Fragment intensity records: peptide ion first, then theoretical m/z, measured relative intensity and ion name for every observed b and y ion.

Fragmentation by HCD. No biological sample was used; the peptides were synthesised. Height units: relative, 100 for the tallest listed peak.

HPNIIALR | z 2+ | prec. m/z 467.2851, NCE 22
1) 175.119=6 = y_1
2) 235.119=40 = b_2
3) 359.240=4 = y_3
4) 398.756=100 = y_7++
5) 462.246=1 = b_4
6) 472.324=8 = y_4
7) 585.408=8 = y_5
8) 646.367=1 = b_6
9) 699.451=26 = y_6
10) 759.451=2 = b_7
11) 796.504=38 = y_7

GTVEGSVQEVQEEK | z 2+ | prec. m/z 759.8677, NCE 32
1) 147.113=9 = y_1
2) 159.076=11 = b_2
3) 258.145=18 = b_3
4) 276.155=12 = y_2
5) 387.187=21 = b_4
6) 405.198=13 = y_3
7) 444.209=4 = b_5
8) 445.217=3 = y_7++
9) 531.241=2 = b_6
10) 533.257=37 = y_4
11) 631.299=2 = y_11++
12) 632.325=29 = y_5
13) 680.833=1 = y_12++
14) 761.368=36 = y_6
15) 887.411=2 = b_9
16) 889.426=54 = y_7
17) 988.495=32 = y_8
18) 1075.527=29 = y_9
19) 1114.537=10 = b_11
20) 1132.548=100 = y_10
21) 1243.580=14 = b_12
22) 1261.591=48 = y_11
23) 1360.659=6 = y_12

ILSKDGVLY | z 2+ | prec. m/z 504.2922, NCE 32
1) 182.081=87 = y_1
2) 227.175=31 = b_2
3) 295.165=32 = y_2
4) 357.213=6 = b_7++
5) 557.329=8 = b_5
6) 614.351=7 = b_6
7) 694.377=8 = y_6
8) 713.419=71 = b_7
9) 781.409=100 = y_7
10) 826.503=13 = b_8
11) 894.493=31 = y_8

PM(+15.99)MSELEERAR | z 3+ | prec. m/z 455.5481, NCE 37
1) 175.119=30 = y_1
2) 201.632=13 = y_3++
3) 245.095=25 = b_2
4) 246.156=16 = y_2
5) 266.154=43 = y_4++
6) 330.675=6 = y_5++
7) 387.217=36 = y_6++
8) 402.257=9 = y_3
9) 451.738=12 = y_7++
10) 495.254=57 = y_8++
11) 531.300=9 = y_4
12) 560.774=100 = y_9++
13) 592.211=3 = b_5
14) 634.292=12 = y_10++
15) 660.342=7 = y_5
16) 773.426=6 = y_6
17) 902.469=6 = y_7
18) 989.501=9 = y_8

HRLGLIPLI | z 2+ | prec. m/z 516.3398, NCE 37
1) 132.102=17 = y_1
2) 232.640=4 = b_4++
3) 245.186=17 = y_2
4) 289.182=14 = b_5++
5) 294.167=7 = b_2
6) 342.239=27 = y_3
7) 345.724=19 = b_6++
8) 394.250=17 = b_7++
9) 407.251=4 = b_3
10) 464.273=8 = b_4
11) 577.357=70 = b_5
12) 690.441=100 = b_6
13) 900.578=9 = b_8

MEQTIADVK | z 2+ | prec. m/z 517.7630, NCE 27
1) 147.113=14 = y_1
2) 246.181=63 = y_2
3) 261.090=83 = b_2
4) 273.168=2 = y_5++
5) 361.208=15 = y_3
6) 387.721=10 = y_7++
7) 389.149=21 = b_3
8) 432.245=41 = y_4
9) 452.243=4 = y_8++
10) 490.197=10 = b_4
11) 545.329=26 = y_5
12) 603.281=3 = b_5
13) 646.377=73 = y_6
14) 674.318=1 = b_6
15) 774.436=100 = y_7
16) 789.345=3 = b_7
17) 903.478=46 = y_8

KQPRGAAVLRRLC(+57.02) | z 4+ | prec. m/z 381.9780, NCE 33
1) 179.048=11 = y_1
2) 292.133=2 = y_2
3) 359.213=2 = y_5++
4) 391.233=4 = y_10+++
5) 408.747=2 = y_6++
6) 423.584=100 = y_11+++
7) 444.266=7 = y_7++
8) 448.234=5 = y_3
9) 466.270=87 = y_12+++
10) 479.784=3 = y_8++
11) 508.295=23 = y_9++

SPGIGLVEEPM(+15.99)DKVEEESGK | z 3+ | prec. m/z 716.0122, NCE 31
1) 147.113=9 = y_1
2) 185.092=29 = b_2
3) 204.134=13 = y_2
4) 242.114=100 = b_3
5) 291.166=26 = y_3
6) 355.198=26 = b_4
7) 412.219=8 = b_5
8) 420.209=10 = y_4
9) 453.232=4 = y_8++
10) 510.746=2 = y_9++
11) 525.303=10 = b_6
12) 549.251=10 = y_5
13) 584.264=3 = y_10++
14) 624.372=6 = b_7
15) 632.790=71 = y_11++
16) 678.294=19 = y_6
17) 697.311=10 = y_12++
18) 761.833=23 = y_13++
19) 777.362=16 = y_7
20) 811.367=40 = y_14++
21) 867.909=17 = y_15++
22) 882.457=7 = b_9
23) 896.419=96 = y_16++
24) 905.457=12 = y_8
25) 952.961=11 = y_17++
26) 981.472=32 = y_18++
27) 1020.484=8 = y_9
28) 1167.520=2 = y_10
29) 1264.573=32 = y_11
30) 1393.615=5 = y_12
31) 1522.658=7 = y_13
32) 1621.726=2 = y_14

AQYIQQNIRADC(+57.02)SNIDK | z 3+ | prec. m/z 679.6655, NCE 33
1) 147.113=14 = y_1
2) 200.103=77 = b_2
3) 262.140=28 = y_2
4) 363.166=22 = b_3
5) 375.224=7 = y_3
6) 476.250=1 = b_4
7) 489.267=4 = y_4
8) 539.751=4 = y_9++
9) 576.299=4 = y_5
10) 596.293=2 = y_10++
11) 653.314=8 = y_11++
12) 717.344=20 = y_12++
13) 736.329=13 = y_6
14) 781.373=55 = y_13++
15) 837.915=57 = y_14++
16) 846.410=1 = b_7
17) 851.356=3 = y_7
18) 919.447=100 = y_15++
19) 922.393=3 = y_8
20) 1078.495=4 = y_9
21) 1305.622=3 = y_11
22) 1433.680=3 = y_12
23) 1561.739=2 = y_13

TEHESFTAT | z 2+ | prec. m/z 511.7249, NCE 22
1) 120.066=100 = y_1
2) 191.103=51 = y_2
3) 231.098=4 = b_2
4) 292.150=6 = y_3
5) 368.156=4 = b_3
6) 416.677=13 = b_7++
7) 452.196=39 = b_8++
8) 497.199=6 = b_4
9) 584.231=7 = b_5
10) 731.299=21 = b_6
11) 832.347=72 = b_7
12) 903.384=84 = b_8
13) 921.395=2 = y_8